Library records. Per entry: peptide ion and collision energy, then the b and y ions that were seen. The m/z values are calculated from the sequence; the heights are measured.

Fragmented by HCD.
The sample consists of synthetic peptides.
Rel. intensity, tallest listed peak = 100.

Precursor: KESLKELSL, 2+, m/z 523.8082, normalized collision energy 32
132.102:45.0 "y1"
219.134:100.0 "y2"
258.145:18.3 "b2"
345.177:8.3 "b3"
414.745:28.3 "b7^2+"
458.261:80.0 "b4"
586.356:18.3 "b5"
589.356:25.0 "y5"
702.440:8.3 "y6"
715.398:25.0 "b6"
789.472:58.3 "y7"
828.483:45.0 "b7"
915.515:10.0 "b8"
918.514:48.3 "y8"

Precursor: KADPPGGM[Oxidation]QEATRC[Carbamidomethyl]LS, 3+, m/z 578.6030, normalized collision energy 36
106.050:100.0 "y1"
200.139:11.1 "b2"
219.134:5.6 "y2"
255.140:4.2 "b5^2+"
283.650:8.3 "b6^2+"
312.161:15.3 "b7^2+"
315.166:79.1 "b3"
354.179:4.2 "y6^2+"
379.165:4.2 "y3"
385.679:19.4 "b8^2+"
412.219:18.1 "b4"
449.708:5.6 "b9^2+"
482.729:4.2 "y8^2+"
509.272:8.3 "b5"
514.229:8.3 "b10^2+"
535.266:15.3 "y4"
556.247:5.6 "y9^2+"
566.293:12.5 "b6"
623.315:66.6 "b7"
636.313:38.9 "y5"
661.795:6.9 "y12^2+"
678.322:30.5 "b13^2+"
707.350:84.7 "y6"
710.321:12.5 "y13^2+"
758.338:9.7 "b14^2+"
770.350:22.2 "b8"
814.880:6.9 "b15^2+"
836.393:33.3 "y7"
898.409:6.9 "b9"
964.452:16.7 "y8"

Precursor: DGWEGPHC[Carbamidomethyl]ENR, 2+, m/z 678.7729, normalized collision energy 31
173.056:2.0 "b2"
175.119:8.0 "y1"
289.162:23.0 "y2"
358.151:16.0 "y5^2+"
359.135:26.0 "b3"
406.677:16.0 "y6^2+"
418.204:10.0 "y3"
435.188:49.0 "y7^2+"
470.174:2.0 "b8^2+"
488.178:7.0 "b4"
499.709:22.0 "y8^2+"
545.199:6.0 "b5"
578.235:34.0 "y4"
592.749:18.0 "y9^2+"
621.259:39.0 "y10^2+"
715.294:14.0 "y5"
779.311:7.0 "b7"
812.347:47.0 "y6"
869.368:100.0 "y7"
939.341:3.0 "b8"
998.411:41.0 "y8"
1068.384:5.0 "b9"
1182.427:2.0 "b10"

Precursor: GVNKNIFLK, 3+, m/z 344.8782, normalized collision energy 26
147.113:97.0 "y1"
157.097:37.0 "b2"
204.136:7.0 "y3^2+"
260.197:67.0 "y2"
260.678:4.0 "y4^2+"
271.140:9.0 "b3"
381.747:23.0 "y6^2+"
399.235:19.0 "b4"
407.265:91.0 "y3"
438.769:100.0 "y7^2+"
513.278:59.0 "b5"
520.349:22.0 "y4"
626.362:21.0 "b6"
634.392:60.0 "y5"
762.487:10.0 "y6"

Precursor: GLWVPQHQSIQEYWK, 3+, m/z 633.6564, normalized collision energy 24
171.113:7.0 "b2"
333.192:2.0 "y2"
357.192:20.0 "b3"
456.261:5.0 "b4"
496.255:1.0 "y3"
609.799:5.0 "y9^2+"
722.354:100.0 "y11^2+"
753.357:2.0 "y5"
771.889:24.0 "y12^2+"
864.928:18.0 "y13^2+"
866.441:3.0 "y6"
953.473:2.0 "y7"
1218.590:2.0 "y9"

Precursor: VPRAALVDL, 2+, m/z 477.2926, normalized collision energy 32
132.102:37.0 "y1"
247.129:51.0 "y2"
248.156:2.0 "b5^2+"
304.698:2.0 "b6^2+"
346.197:1.0 "y3"
353.230:4.0 "b3"
354.232:1.0 "b7^2+"
411.745:2.0 "b8^2+"
424.267:2.0 "b4"
495.304:19.0 "b5"
608.388:100.0 "b6"
707.456:59.0 "b7"
757.457:2.0 "y7"
822.483:62.0 "b8"
854.509:7.0 "y8"

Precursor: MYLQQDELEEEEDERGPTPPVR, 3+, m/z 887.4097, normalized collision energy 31
175.119:15.0 "y1"
295.111:100.0 "b2"
408.195:21.0 "b3"
468.293:11.0 "y4"
504.783:58.0 "y9^2+"
536.254:5.0 "b4"
562.296:8.0 "y10^2+"
626.818:17.0 "y11^2+"
691.339:23.0 "y12^2+"
723.415:17.0 "y7"
755.860:36.0 "y13^2+"
820.382:39.0 "y14^2+"
876.924:43.0 "y15^2+"
941.445:57.0 "y16^2+"
998.958:95.0 "y17^2+"
1008.559:18.0 "y9"
1062.988:93.0 "y18^2+"
1127.017:63.0 "y19^2+"
1183.559:74.0 "y20^2+"
1265.091:9.0 "y21^2+"

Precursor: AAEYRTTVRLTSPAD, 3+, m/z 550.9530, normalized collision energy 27
134.045:27.0 "y1"
143.081:4.0 "b2"
302.135:7.0 "y3"
389.167:1.0 "y4"
631.846:4.0 "b11^2+"
675.362:100.0 "b12^2+"
690.367:2.0 "y12^2+"
723.889:2.0 "b13^2+"
754.889:9.0 "y13^2+"
759.400:89.0 "y7"
790.407:3.0 "y14^2+"

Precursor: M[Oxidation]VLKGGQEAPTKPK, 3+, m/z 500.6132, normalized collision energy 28
147.113:1.0 "y1"
244.166:10.0 "y2"
247.111:9.0 "b2"
285.684:30.0 "y5^2+"
321.203:9.0 "y6^2+"
360.195:6.0 "b3"
365.699:5.0 "b7^2+"
372.261:3.0 "y3"
385.724:1.0 "y7^2+"
430.221:38.0 "b8^2+"
465.739:19.0 "b9^2+"
506.775:3.0 "y10^2+"
570.361:100.0 "y5"
570.822:7.0 "y11^2+"
602.333:1.0 "b6"
627.364:39.0 "y12^2+"
641.398:14.0 "y6"
676.898:8.0 "y13^2+"
730.392:7.0 "b7"
770.441:7.0 "y7"
859.434:12.0 "b8"
930.471:6.0 "b9"
1012.542:2.0 "y10"

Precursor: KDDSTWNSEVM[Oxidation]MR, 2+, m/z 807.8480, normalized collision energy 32
175.119:52.4 "y1"
244.129:52.4 "b2"
306.159:28.6 "y2"
359.156:76.2 "b3"
446.188:14.3 "b4"
453.195:28.6 "y3"
547.236:26.2 "b5"
552.263:35.7 "y4"
681.306:28.6 "y5"
733.315:23.8 "b6"
768.338:73.8 "y6"
847.358:19.0 "b7"
882.381:100.0 "y7"
1063.433:11.9 "b9"
1068.460:76.2 "y8"
1162.501:14.3 "b10"
1169.508:31.0 "y9"
1256.540:31.0 "y10"
1371.567:26.2 "y11"
1486.594:33.3 "y12"

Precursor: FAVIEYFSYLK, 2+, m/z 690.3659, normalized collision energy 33
147.113:7.0 "y1"
219.113:100.0 "b2"
260.197:8.0 "y2"
318.181:33.0 "b3"
423.260:10.0 "y3"
431.265:2.0 "b4"
510.292:18.0 "y4"
657.361:16.0 "y5"
820.424:28.0 "y6"
949.467:52.0 "y7"
1062.551:46.0 "y8"
1161.619:21.0 "y9"
1232.656:7.0 "y10"

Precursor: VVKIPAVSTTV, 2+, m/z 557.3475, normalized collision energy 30
118.086:18.0 "y1"
199.144:46.0 "b2"
219.134:100.0 "y2"
327.239:20.0 "b3"
354.244:22.0 "b7^2+"
407.214:11.0 "y4"
440.323:66.0 "b4"
608.413:21.0 "b6"
674.372:32.0 "y7"
707.481:46.0 "b7"
787.456:20.0 "y8"
794.513:16.0 "b8"
895.561:17.0 "b9"
915.551:42.0 "y9"

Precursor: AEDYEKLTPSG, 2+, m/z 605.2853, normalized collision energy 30
163.071:4.0 "y2"
201.087:55.0 "b2"
260.124:100.0 "y3"
316.114:29.0 "b3"
361.172:11.0 "y4"
479.177:4.0 "b4"
524.253:3.0 "b9^2+"
602.351:11.0 "y6"
608.220:9.0 "b5"
731.393:16.0 "y7"
736.315:2.0 "b6"
849.399:10.0 "b7"
894.457:13.0 "y8"
950.447:32.0 "b8"
1009.484:28.0 "y9"